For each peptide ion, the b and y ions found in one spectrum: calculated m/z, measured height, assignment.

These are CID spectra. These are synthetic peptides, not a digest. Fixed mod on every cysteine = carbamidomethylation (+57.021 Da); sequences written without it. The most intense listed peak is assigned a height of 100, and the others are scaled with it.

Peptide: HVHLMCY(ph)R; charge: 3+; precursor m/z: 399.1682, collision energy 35
175.119	2.0% <y1>
187.600	7.0% <b3++>
209.578	1.0% <y2++>
237.135	8.0% <b2>
244.142	25.0% <b4++>
289.593	6.0% <y3++>
309.663	15.0% <b5++>
355.114	30.0% <y4++>
374.194	29.0% <b3>
389.678	22.0% <b6++>
411.656	18.0% <y5++>
418.149	14.0% <y2>
480.185	8.0% <y6++>
487.278	47.0% <b4>
511.193	2.0% <b7++>
529.719	14.0% <y7++>
578.179	100.0% <y3>
618.318	4.0% <b5>
709.220	29.0% <y4>
822.304	3.0% <y5>

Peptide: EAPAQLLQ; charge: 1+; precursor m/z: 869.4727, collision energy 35
373.245	1.0% <y3>
497.235	4.0% <b5>
501.303	4.0% <y4>
610.320	27.0% <b6>
669.393	100.0% <y6>
723.404	78.0% <b7>
740.430	1.0% <y7>

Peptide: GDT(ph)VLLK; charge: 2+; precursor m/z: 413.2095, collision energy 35
147.113	66.0% <y1>
173.056	29.0% <b2>
236.678	2.0% <y4++>
260.197	79.0% <y2>
327.185	11.0% <y5++>
354.070	22.0% <b3>
373.281	100.0% <y3>
384.699	22.0% <y6++>
453.138	11.0% <b4>
472.349	45.0% <y4>
566.222	16.0% <b5>
653.363	47.0% <y5>
679.306	18.0% <b6>

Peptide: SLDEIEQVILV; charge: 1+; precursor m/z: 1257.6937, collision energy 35
558.277	2.0% <b5>
571.381	2.0% <y5>
687.320	3.0% <b6>
815.378	5.0% <b7>
914.447	56.0% <b8>
1027.531	92.0% <b9>
1140.615	100.0% <b10>

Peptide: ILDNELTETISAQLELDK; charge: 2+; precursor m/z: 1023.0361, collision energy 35
375.224	6.0% <y3>
504.266	9.0% <y4>
585.288	8.0% <b5>
617.350	14.0% <y5>
698.372	8.0% <b6>
745.409	17.0% <y6>
795.417	2.0% <y14++>
799.420	6.0% <b7>
816.446	33.0% <y7>
852.439	3.0% <y15++>
903.478	100.0% <y8>
909.952	4.0% <y16++>
928.462	10.0% <b8>
966.494	3.0% <y17++>
1016.562	14.0% <y9>
1029.510	5.0% <b9>
1117.610	43.0% <y10>
1142.594	11.0% <b10>
1229.626	8.0% <b11>
1246.652	27.0% <y11>
1300.663	5.0% <b12>
1347.700	46.0% <y12>
1428.722	5.0% <b13>
1460.784	16.0% <y13>
1541.806	7.0% <b14>
1589.827	3.0% <y14>
1670.848	5.0% <b15>
1703.870	3.0% <y15>
1783.932	4.0% <b16>
1818.897	2.0% <y16>
1898.959	2.0% <b17>

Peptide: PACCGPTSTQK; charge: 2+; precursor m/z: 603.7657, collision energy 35
275.171	9.0% <y2>
282.653	2.0% <y5++>
329.128	27.0% <b3>
331.179	2.0% <y6++>
376.219	22.0% <y3>
463.251	42.0% <y4>
489.158	27.0% <b4>
519.721	100.0% <y9++>
546.180	21.0% <b5>
555.239	21.0% <y10++>
564.299	9.0% <y5>
643.233	4.0% <b6>
661.352	42.0% <y6>
718.373	89.0% <y7>
744.280	37.0% <b7>
831.312	15.0% <b8>
878.404	78.0% <y8>
932.360	8.0% <b9>
1038.434	73.0% <y9>
1060.419	23.0% <b10>
1109.471	25.0% <y10>

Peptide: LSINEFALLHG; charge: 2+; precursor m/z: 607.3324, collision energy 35
201.123	7.0% <b2>
213.098	20.0% <y2>
255.655	2.0% <y5++>
314.207	2.0% <b3>
326.182	21.0% <y3>
393.711	1.0% <y7++>
428.250	11.0% <b4>
439.266	52.0% <y4>
450.732	3.0% <y8++>
507.274	74.0% <y9++>
510.303	55.0% <y5>
550.790	11.0% <y10++>
557.293	30.0% <b5>
569.816	42.0% <b10++>
657.372	83.0% <y6>
704.361	7.0% <b6>
775.398	12.0% <b7>
786.414	44.0% <y7>
888.483	9.0% <b8>
900.457	100.0% <y8>
1001.567	12.0% <b9>
1013.541	41.0% <y9>
1100.573	17.0% <y10>

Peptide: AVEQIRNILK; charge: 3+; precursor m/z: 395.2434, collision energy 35
171.113	7.0% <b2>
442.787	3.0% <y7++>
507.309	100.0% <y8++>
556.843	6.0% <y9++>

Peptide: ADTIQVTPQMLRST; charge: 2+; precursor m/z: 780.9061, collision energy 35
363.199	20.0% <y3>
476.283	13.3% <y4>
529.262	13.3% <b5>
607.323	13.3% <y5>
628.330	40.0% <b6>
637.350	13.3% <y11++>
677.861	13.3% <b12++>
687.874	13.3% <y12++>
721.377	73.3% <b13++>
729.378	40.0% <b7>
735.382	6.7% <y6>
745.388	6.7% <y13++>
832.435	100.0% <y7>
933.482	86.7% <y8>
954.489	6.7% <b9>
1032.551	33.3% <y9>
1085.530	13.3% <b10>
1160.609	26.7% <y10>
1198.614	13.3% <b11>

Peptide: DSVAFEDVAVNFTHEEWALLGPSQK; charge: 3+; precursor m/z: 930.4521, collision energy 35
302.135	2.0% <b3>
362.203	2.0% <y3>
371.727	2.0% <y7++>
373.172	4.0% <b4>
459.256	40.0% <y4>
500.285	3.0% <y9++>
516.278	58.0% <y5>
520.240	2.0% <b5>
629.362	20.0% <y6>
649.283	3.0% <b6>
742.446	17.0% <y7>
748.381	3.0% <y13++>
764.310	2.0% <b7>
813.483	12.0% <y8>
821.915	7.0% <y14++>
831.376	2.0% <b15++>
863.378	4.0% <b8>
878.936	23.0% <y15++>
895.897	3.0% <b16++>
963.989	19.0% <y17++>
988.937	19.0% <b17++>
999.562	7.0% <y9>
1013.523	7.0% <y18++>
1024.455	50.0% <b18++>
1033.484	5.0% <b10>
1071.037	20.0% <y19++>
1080.997	68.0% <b19++>
1128.605	19.0% <y10>
1135.558	37.0% <y20++>
1137.539	92.0% <b20++>
1147.527	1.0% <b11>
1166.050	100.0% <b21++>
1209.092	57.0% <y21++>
1214.576	2.0% <b22++>
1244.611	58.0% <y22++>
1257.647	2.0% <y11>
1294.595	4.0% <b12>
1395.643	2.0% <b13>
1790.787	2.0% <b16>